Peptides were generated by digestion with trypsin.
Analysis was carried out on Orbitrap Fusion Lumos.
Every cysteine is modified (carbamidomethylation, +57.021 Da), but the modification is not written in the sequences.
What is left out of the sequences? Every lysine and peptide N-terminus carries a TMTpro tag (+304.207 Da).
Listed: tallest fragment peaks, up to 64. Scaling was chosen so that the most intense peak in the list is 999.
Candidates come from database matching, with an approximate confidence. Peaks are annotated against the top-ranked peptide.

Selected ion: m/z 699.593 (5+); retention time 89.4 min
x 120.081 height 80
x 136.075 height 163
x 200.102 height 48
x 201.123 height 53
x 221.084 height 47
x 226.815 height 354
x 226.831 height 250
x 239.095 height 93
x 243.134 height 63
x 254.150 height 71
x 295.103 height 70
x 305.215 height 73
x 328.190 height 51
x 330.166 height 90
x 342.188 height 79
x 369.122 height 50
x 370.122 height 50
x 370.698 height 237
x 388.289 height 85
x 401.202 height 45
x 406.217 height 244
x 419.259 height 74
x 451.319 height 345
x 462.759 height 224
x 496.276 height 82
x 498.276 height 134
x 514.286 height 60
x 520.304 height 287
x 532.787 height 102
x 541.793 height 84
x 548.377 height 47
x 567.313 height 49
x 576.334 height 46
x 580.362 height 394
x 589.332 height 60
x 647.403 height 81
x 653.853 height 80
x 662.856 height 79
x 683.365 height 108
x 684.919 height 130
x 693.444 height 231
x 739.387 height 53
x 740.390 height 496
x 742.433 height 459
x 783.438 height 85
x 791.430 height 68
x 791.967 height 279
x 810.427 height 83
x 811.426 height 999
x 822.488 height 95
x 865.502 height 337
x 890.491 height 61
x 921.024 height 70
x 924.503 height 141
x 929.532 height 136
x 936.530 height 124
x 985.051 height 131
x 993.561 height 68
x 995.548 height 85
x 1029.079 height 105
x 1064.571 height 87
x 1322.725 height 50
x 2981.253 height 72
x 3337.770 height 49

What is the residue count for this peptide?
The peptide is 23 residues long.

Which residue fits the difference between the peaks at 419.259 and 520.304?
Taking the difference yields 101.045, in agreement with threonine (T), residue mass 101.048.

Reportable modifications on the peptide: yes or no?
No, none to report.

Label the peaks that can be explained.
811.426 b5; 740.390 b4; 742.433 y7++; 580.362 y2; 451.319 y1; 865.502 y9++; 520.304 b2; 791.967 y8++; 693.444 y3; 136.075 imm(Y); 924.503 b6; 929.532 y10++; 985.051 y11-NH3++; 684.919 y6++; 936.530 y5; 683.365 b3; 1029.079 y12++; 822.488 y4; 330.166 int. SLE; 1064.571 b8-H2O; 995.548 b7; 647.403 int. VDK; 120.081 imm(F); 419.259 b1; 305.215 cleaved tag; 921.024 y10-NH3++; 993.561 y11++; 243.134 int. LE; 201.123 int. SL; 200.102 int. AQ; 401.202 int. ASLE

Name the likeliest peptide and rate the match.
1. NTYGALASLELAQQFVDKNELEK - 99%

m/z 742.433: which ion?
The peak at m/z 742.433 is y7++: the last 7 residues (DKNELEK), charge 2+.

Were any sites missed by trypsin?
Missed sites: 1, after K18.

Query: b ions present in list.
b1, b2, b3, b4, b5, b6 and b7.